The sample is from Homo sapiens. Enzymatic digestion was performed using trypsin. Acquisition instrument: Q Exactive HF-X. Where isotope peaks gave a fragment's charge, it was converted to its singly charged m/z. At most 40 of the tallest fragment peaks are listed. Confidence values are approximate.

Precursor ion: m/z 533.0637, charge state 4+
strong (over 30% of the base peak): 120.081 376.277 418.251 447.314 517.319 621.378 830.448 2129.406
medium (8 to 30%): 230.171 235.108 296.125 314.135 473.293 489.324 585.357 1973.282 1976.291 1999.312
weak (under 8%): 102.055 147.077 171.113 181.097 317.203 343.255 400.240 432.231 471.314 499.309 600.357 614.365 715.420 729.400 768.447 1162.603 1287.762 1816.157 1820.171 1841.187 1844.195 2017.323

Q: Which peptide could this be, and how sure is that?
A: (+229.16)-LQEEITK(+229.16)QSPTLQR
Estimated probability: 99%

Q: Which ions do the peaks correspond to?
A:
  614.365 y5
  1287.762 y9
  343.255 b1
  471.314 b2
  600.357 b3
  729.400 b4
  102.055 imm. E
  230.171 tag ion

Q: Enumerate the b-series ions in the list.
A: b1, b2, b3 and b4.

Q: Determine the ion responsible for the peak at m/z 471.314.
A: At m/z 471.314: b2, corresponding to the first 2 residues (LQ), charge 1+.

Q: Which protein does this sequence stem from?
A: Ubiquitin carboxyl-terminal hydrolase 14 (USP14, P54578), residues 294 to 307.

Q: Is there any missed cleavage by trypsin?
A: The peptide has 1, after K7.